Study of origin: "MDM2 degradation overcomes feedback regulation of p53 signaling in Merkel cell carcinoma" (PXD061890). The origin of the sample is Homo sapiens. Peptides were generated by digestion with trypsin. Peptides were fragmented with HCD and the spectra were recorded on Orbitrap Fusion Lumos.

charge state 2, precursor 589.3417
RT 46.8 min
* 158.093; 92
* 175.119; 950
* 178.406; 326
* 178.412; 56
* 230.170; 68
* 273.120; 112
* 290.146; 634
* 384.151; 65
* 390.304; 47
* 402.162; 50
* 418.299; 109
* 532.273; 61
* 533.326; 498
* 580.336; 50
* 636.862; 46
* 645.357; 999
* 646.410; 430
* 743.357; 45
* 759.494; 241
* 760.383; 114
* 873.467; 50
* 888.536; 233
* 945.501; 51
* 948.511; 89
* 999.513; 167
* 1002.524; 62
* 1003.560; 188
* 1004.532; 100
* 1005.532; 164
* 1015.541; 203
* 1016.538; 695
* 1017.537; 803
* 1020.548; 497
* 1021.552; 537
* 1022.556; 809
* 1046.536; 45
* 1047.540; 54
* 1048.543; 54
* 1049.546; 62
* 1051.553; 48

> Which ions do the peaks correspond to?
- 158.09: y1-NH3
- 175.12: y1
- 273.12: y2-NH3
- 290.15: y2
- 390.30: a1
- 402.16: y3-NH3
- 418.30: b1
- 532.27: y4
- 533.33: b2
- 580.34: prec-H2O²⁺
- 645.36: y5
- 646.41: b3
- 743.36: y6-NH3
- 759.49: b4
- 760.38: y6
- 888.54: b5
- 1003.56: b6

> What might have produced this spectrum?
[+304.2071]-LDLLEDR - 99%

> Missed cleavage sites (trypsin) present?
No site was missed.

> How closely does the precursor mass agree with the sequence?
Expected m/z 589.3410; deviation +1.1 ppm.